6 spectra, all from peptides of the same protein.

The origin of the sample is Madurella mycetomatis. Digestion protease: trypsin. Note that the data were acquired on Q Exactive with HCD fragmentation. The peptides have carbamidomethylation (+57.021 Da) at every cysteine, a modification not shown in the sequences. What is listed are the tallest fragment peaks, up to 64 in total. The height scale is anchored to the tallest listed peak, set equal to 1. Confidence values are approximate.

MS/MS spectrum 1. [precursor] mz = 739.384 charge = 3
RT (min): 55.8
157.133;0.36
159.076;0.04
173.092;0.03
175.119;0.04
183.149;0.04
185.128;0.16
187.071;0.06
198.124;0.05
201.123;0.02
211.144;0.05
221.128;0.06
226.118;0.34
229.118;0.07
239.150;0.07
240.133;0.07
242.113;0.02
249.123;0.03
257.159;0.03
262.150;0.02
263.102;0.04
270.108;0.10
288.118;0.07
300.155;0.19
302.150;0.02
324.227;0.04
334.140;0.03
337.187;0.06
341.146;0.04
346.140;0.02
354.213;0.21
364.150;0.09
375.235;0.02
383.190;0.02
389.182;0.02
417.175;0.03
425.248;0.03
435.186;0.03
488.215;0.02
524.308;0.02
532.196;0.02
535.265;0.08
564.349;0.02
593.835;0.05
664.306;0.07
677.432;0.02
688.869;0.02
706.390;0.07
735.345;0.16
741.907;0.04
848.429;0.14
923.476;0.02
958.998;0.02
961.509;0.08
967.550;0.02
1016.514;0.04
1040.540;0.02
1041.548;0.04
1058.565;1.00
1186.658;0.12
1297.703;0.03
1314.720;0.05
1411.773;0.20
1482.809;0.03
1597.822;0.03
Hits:
1) ALDATFDAPQKPLLAECLSR [99%]
Peak assignments:
157.133;0.36 a2
159.076;0.04 int DA-CO
173.092;0.03 int AT
175.119;0.04 y1
183.149;0.04 int PL-CO
185.128;0.16 b2
187.071;0.06 int DA
198.124;0.05 int PQ-CO
201.123;0.02 int LS
211.144;0.05 int PL
221.128;0.06 int TF-CO
226.118;0.34 int PQ
229.118;0.07 int LD
239.150;0.07 ?
240.133;0.07 ?
242.113;0.02 ?
249.123;0.03 int TF
257.159;0.03 int QK
262.150;0.02 y2
263.102;0.04 int FD
270.108;0.10 int DAT-H2O
288.118;0.07 int DAT
300.155;0.19 b3
302.150;0.02 ?
324.227;0.04 int PLL
334.140;0.03 int FDA
337.187;0.06 ?
341.146;0.04 ?
346.140;0.02 int TFD-H2O
354.213;0.21 int PQK
364.150;0.09 int TFD
375.235;0.02 y3
383.190;0.02 ?
389.182;0.02 ?
417.175;0.03 ?
425.248;0.03 int APQK
435.186;0.03 int DATF
488.215;0.02 ?
524.308;0.02 int PLLAE
532.196;0.02 ?
535.265;0.08 y4
564.349;0.02 int PQKPL
593.835;0.05 y10 2+
664.306;0.07 y5
677.432;0.02 int PQKPLL
688.869;0.02 ?
706.390;0.07 y12 2+
735.345;0.16 y6
741.907;0.04 y13 2+
848.429;0.14 y7
923.476;0.02 y16 2+
958.998;0.02 y17 2+
961.509;0.08 y8
967.550;0.02 ?
1016.514;0.04 y18 2+
1040.540;0.02 ?
1041.548;0.04 y9-NH3
1058.565;1.00 y9
1186.658;0.12 y10
1297.703;0.03 y11-NH3
1314.720;0.05 y11
1411.773;0.20 y12
1482.809;0.03 y13
1597.822;0.03 y14

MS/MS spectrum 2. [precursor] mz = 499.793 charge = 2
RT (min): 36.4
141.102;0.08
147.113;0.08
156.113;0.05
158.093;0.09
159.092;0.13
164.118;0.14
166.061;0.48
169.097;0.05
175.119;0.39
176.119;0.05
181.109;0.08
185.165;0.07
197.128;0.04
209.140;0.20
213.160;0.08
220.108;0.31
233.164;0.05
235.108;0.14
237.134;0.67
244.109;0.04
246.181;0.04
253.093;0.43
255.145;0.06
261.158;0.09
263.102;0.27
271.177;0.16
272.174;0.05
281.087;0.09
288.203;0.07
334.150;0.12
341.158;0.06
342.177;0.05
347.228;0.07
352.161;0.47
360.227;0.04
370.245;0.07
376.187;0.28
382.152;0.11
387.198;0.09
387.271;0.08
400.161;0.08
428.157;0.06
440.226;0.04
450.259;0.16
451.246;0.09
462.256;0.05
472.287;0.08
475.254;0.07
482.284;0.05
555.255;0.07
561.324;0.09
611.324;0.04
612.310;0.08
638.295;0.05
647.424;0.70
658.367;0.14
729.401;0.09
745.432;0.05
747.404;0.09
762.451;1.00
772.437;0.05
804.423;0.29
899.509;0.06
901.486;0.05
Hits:
1) VHDFLVLR [99%]
Peak assignments:
141.102;0.08 ?
147.113;0.08 ?
156.113;0.05 ?
158.093;0.09 y1-NH3
159.092;0.13 ?
164.118;0.14 ?
166.061;0.48 ?
169.097;0.05 ?
175.119;0.39 y1
176.119;0.05 ?
181.109;0.08 ?
185.165;0.07 int LV-CO
197.128;0.04 ?
209.140;0.20 a2
213.160;0.08 int LV
220.108;0.31 ?
233.164;0.05 int FL-CO
235.108;0.14 int DF-CO
237.134;0.67 b2
244.109;0.04 ?
246.181;0.04 ?
253.093;0.43 int HD
255.145;0.06 ?
261.158;0.09 int FL
263.102;0.27 int DF
271.177;0.16 y2-NH3
272.174;0.05 ?
281.087;0.09 ?
288.203;0.07 y2
334.150;0.12 b3-H2O
341.158;0.06 ?
342.177;0.05 ?
347.228;0.07 ?
352.161;0.47 b3
360.227;0.04 int FLV
370.245;0.07 y3-NH3
376.187;0.28 int DFL
382.152;0.11 ?
387.198;0.09 ?
387.271;0.08 y3
400.161;0.08 int HDF
428.157;0.06 ?
440.226;0.04 ?
450.259;0.16 y7 2+
451.246;0.09 ?
462.256;0.05 ?
472.287;0.08 ?
475.254;0.07 int DFLV
482.284;0.05 ?
555.255;0.07 ?
561.324;0.09 ?
611.324;0.04 ?
612.310;0.08 b5
638.295;0.05 ?
647.424;0.70 y5
658.367;0.14 ?
729.401;0.09 ?
745.432;0.05 ?
747.404;0.09 ?
762.451;1.00 y6
772.437;0.05 ?
804.423;0.29 ?
899.509;0.06 y7
901.486;0.05 ?

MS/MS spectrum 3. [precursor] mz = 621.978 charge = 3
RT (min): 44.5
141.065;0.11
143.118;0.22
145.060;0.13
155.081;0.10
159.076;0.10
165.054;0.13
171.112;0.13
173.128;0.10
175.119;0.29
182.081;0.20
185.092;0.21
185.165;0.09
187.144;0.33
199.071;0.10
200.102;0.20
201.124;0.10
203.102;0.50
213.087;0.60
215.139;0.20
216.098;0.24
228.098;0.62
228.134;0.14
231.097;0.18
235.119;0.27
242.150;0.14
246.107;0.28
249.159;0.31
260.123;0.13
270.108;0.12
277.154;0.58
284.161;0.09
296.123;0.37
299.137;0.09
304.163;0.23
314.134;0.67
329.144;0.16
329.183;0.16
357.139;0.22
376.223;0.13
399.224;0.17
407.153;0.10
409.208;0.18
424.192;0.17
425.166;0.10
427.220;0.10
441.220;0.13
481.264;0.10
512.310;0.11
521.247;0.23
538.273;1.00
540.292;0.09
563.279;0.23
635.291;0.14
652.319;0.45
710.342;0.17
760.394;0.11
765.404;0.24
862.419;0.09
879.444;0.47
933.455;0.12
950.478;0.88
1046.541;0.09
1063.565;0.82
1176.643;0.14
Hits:
1) SGTEPDTILANLNPHER [99%]
Peak assignments:
141.065;0.11 int GT-H2O
143.118;0.22 ?
145.060;0.13 b2
155.081;0.10 ?
159.076;0.10 int GT
165.054;0.13 ?
171.112;0.13 ?
173.128;0.10 ?
175.119;0.29 y1
182.081;0.20 ?
185.092;0.21 int PD-CO
185.165;0.09 ?
187.144;0.33 int TI-CO
199.071;0.10 ?
200.102;0.20 ?
201.124;0.10 ?
203.102;0.50 int TE-CO
213.087;0.60 int PD
215.139;0.20 int TI
216.098;0.24 ?
228.098;0.62 b3-H2O
228.134;0.14 int NL
231.097;0.18 int TE
235.119;0.27 int PH
242.150;0.14 ?
246.107;0.28 b3
249.159;0.31 ?
260.123;0.13 ?
270.108;0.12 ?
277.154;0.58 ?
284.161;0.09 ?
296.123;0.37 int PDT-H2O
299.137;0.09 ?
304.163;0.23 y2
314.134;0.67 int PDT
329.144;0.16 ?
329.183;0.16 ?
357.139;0.22 b4-H2O
376.223;0.13 ?
399.224;0.17 ?
407.153;0.10 ?
409.208;0.18 ?
424.192;0.17 y3-NH3
425.166;0.10 ?
427.220;0.10 int PDTI
441.220;0.13 y3
481.264;0.10 ?
512.310;0.11 ?
521.247;0.23 y4-NH3
538.273;1.00 y4
540.292;0.09 ?
563.279;0.23 ?
635.291;0.14 y5-NH3
652.319;0.45 y5
710.342;0.17 ?
760.394;0.11 ?
765.404;0.24 y6
862.419;0.09 y7-NH3
879.444;0.47 y7
933.455;0.12 y8-NH3
950.478;0.88 y8
1046.541;0.09 y9-NH3
1063.565;0.82 y9
1176.643;0.14 y10

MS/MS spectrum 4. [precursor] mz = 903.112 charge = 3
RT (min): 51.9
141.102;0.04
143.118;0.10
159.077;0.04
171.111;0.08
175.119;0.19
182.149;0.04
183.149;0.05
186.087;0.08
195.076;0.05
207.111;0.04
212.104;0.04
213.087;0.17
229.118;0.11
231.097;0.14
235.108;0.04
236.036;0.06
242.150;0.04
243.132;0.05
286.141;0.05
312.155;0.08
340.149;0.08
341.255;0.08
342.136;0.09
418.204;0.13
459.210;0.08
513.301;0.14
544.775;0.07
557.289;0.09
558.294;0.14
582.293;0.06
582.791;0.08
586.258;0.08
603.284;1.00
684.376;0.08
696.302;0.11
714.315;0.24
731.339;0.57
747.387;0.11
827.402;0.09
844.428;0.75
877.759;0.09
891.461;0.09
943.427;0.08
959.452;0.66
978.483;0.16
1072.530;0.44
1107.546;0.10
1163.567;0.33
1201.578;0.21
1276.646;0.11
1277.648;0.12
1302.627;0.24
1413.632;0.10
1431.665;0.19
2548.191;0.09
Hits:
1) KLVGDSFSGSQGIETELDLQGQNER [99%]
Peak assignments:
141.102;0.04 ?
143.118;0.10 int GI-CO
159.077;0.04 ?
171.111;0.08 int GI
175.119;0.19 y1
182.149;0.04 ?
183.149;0.05 ?
186.087;0.08 int QG
195.076;0.05 ?
207.111;0.04 int SF-CO
212.104;0.04 ?
213.087;0.17 int ET-H2O
229.118;0.11 int LD
231.097;0.14 int ET
235.108;0.04 int SF
236.036;0.06 ?
242.150;0.04 int LQ
243.132;0.05 int IE
286.141;0.05 ?
312.155;0.08 ?
340.149;0.08 ?
341.255;0.08 b3
342.136;0.09 ?
418.204;0.13 y3
459.210;0.08 int TELD
513.301;0.14 b5
544.775;0.07 b11-H2O 2+
557.289;0.09 ?
558.294;0.14 ?
582.293;0.06 b12 2+
582.791;0.08 b12 2+ M+1
586.258;0.08 y5-NH3
603.284;1.00 y5
684.376;0.08 ?
696.302;0.11 ?
714.315;0.24 y6-NH3
731.339;0.57 y6
747.387;0.11 ?
827.402;0.09 y7-NH3
844.428;0.75 y7
877.759;0.09 ?
891.461;0.09 b9
943.427;0.08 ?
959.452;0.66 y8
978.483;0.16 b10
1072.530;0.44 y9
1107.546;0.10 ?
1163.567;0.33 b12
1201.578;0.21 y10
1276.646;0.11 b13
1277.648;0.12 b13 M+1
1302.627;0.24 y11
1413.632;0.10 ?
1431.665;0.19 y12
2548.191;0.09 ?

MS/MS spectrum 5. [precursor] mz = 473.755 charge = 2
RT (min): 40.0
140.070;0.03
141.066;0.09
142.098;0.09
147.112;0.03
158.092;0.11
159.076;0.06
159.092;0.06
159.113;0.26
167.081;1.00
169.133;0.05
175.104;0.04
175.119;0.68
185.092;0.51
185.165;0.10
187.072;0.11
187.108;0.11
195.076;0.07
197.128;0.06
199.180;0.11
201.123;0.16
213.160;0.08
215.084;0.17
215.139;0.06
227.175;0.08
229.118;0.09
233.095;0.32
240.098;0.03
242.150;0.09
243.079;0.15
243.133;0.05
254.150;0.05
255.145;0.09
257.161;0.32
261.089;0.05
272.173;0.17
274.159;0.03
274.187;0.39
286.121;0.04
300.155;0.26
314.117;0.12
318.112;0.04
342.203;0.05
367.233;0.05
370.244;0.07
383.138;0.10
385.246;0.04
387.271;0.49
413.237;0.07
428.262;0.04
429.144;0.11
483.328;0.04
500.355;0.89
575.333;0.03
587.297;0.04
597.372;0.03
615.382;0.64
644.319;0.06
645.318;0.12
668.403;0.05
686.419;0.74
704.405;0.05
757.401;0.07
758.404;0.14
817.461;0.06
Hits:
1) EMADLIVR [99%]
Peak assignments:
140.070;0.03 ?
141.066;0.09 ?
142.098;0.09 ?
147.112;0.03 ?
158.092;0.11 y1-NH3
159.076;0.06 int AD-CO
159.092;0.06 ?
159.113;0.26 ?
167.081;1.00 ?
169.133;0.05 ?
175.104;0.04 ?
175.119;0.68 y1
185.092;0.51 ?
185.165;0.10 int IV-CO
187.072;0.11 int AD
187.108;0.11 ?
195.076;0.07 ?
197.128;0.06 ?
199.180;0.11 int LI-CO
201.123;0.16 int DL-CO
213.160;0.08 int IV
215.084;0.17 ?
215.139;0.06 ?
227.175;0.08 int LI
229.118;0.09 int DL
233.095;0.32 a2
240.098;0.03 ?
242.150;0.09 ?
243.079;0.15 b2-H2O
243.133;0.05 ?
254.150;0.05 ?
255.145;0.09 ?
257.161;0.32 y2-NH3
261.089;0.05 b2
272.173;0.17 ?
274.159;0.03 ?
274.187;0.39 y2
286.121;0.04 ?
300.155;0.26 int ADL
314.117;0.12 b3-H2O
318.112;0.04 int MAD
342.203;0.05 int DLI
367.233;0.05 ?
370.244;0.07 y3-NH3
383.138;0.10 ?
385.246;0.04 ?
387.271;0.49 y3
413.237;0.07 int ADLI
428.262;0.04 ?
429.144;0.11 b4-H2O
483.328;0.04 y4-NH3
500.355;0.89 y4
575.333;0.03 ?
587.297;0.04 ?
597.372;0.03 y5-H2O
615.382;0.64 y5
644.319;0.06 ?
645.318;0.12 ?
668.403;0.05 y6-H2O
686.419;0.74 y6
704.405;0.05 ?
757.401;0.07 ?
758.404;0.14 ?
817.461;0.06 y7

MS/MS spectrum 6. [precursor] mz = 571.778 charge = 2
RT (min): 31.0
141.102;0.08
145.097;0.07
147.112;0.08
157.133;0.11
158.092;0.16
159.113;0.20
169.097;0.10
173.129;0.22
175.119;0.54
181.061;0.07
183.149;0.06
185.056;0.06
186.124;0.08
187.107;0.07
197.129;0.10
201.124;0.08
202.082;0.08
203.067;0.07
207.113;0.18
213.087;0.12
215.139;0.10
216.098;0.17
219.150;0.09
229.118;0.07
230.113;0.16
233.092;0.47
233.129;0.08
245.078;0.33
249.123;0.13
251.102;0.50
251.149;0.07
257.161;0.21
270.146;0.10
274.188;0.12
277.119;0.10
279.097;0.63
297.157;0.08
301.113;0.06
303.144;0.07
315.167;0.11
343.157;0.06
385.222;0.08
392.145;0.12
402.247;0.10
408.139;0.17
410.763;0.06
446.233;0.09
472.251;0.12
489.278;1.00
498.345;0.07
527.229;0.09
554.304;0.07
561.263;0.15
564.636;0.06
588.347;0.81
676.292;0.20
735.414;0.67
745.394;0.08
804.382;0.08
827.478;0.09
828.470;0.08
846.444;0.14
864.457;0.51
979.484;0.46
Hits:
1) YDEFVSQVR [99%]
Peak assignments:
141.102;0.08 ?
145.097;0.07 ?
147.112;0.08 ?
157.133;0.11 ?
158.092;0.16 y1-NH3
159.113;0.20 int VS-CO
169.097;0.10 int VS-H2O
173.129;0.22 ?
175.119;0.54 y1
181.061;0.07 ?
183.149;0.06 ?
185.056;0.06 ?
186.124;0.08 ?
187.107;0.07 int VS
197.129;0.10 ?
201.124;0.08 ?
202.082;0.08 ?
203.067;0.07 ?
207.113;0.18 ?
213.087;0.12 ?
215.139;0.10 ?
216.098;0.17 int SQ
219.150;0.09 ?
229.118;0.07 ?
230.113;0.16 ?
233.092;0.47 ?
233.129;0.08 ?
245.078;0.33 int DE
249.123;0.13 int EF-CO
251.102;0.50 a2
251.149;0.07 ?
257.161;0.21 y2-NH3
270.146;0.10 ?
274.188;0.12 y2
277.119;0.10 int EF
279.097;0.63 b2
297.157;0.08 int VSQ-H2O
301.113;0.06 ?
303.144;0.07 ?
315.167;0.11 int VSQ
343.157;0.06 ?
385.222;0.08 y3-NH3
392.145;0.12 int DEF
402.247;0.10 y3
408.139;0.17 b3
410.763;0.06 ?
446.233;0.09 ?
472.251;0.12 y4-NH3
489.278;1.00 y4
498.345;0.07 ?
527.229;0.09 ?
554.304;0.07 ?
561.263;0.15 ?
564.636;0.06 ?
588.347;0.81 y5
676.292;0.20 ?
735.414;0.67 y6
745.394;0.08 ?
804.382;0.08 ?
827.478;0.09 ?
828.470;0.08 ?
846.444;0.14 y7-H2O
864.457;0.51 y7
979.484;0.46 y8

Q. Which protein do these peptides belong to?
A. G domain-containing protein (MMYC01_201089, A0A175WGE2).

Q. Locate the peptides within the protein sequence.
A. KLVGDSFSGSQGIETELDLQGQNER (48-72), VHDFLVLR (92-99), YDEFVSQVR (152-160), ALDATFDAPQKPLLAECLSR (313-332), SGTEPDTILANLNPHER (333-349), EMADLIVR (423-430).

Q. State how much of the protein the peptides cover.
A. 87 out of 486 residues (18%).